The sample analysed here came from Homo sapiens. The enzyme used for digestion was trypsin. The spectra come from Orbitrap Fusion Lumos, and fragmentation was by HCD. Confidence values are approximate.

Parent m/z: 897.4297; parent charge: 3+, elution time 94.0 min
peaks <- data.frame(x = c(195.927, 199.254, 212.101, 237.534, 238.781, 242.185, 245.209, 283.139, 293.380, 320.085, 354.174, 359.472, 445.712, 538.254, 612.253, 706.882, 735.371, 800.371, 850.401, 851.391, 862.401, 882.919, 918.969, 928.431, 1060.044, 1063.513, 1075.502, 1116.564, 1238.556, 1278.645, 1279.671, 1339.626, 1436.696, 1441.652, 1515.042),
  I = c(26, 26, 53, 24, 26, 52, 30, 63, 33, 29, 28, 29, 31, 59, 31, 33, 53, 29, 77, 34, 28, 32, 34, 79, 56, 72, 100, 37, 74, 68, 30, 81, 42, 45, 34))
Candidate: (cam)-LPSTGEGTQFYLFENVDNAQQFK, 30%
Fragment annotation:
  1075.502 b(10)
  1339.626 y(11)
  928.431 b(9)
  850.401 y(7)
  1238.556 b(11)
  1063.513 y(9)
  735.371 y(6)
  800.371 b(8)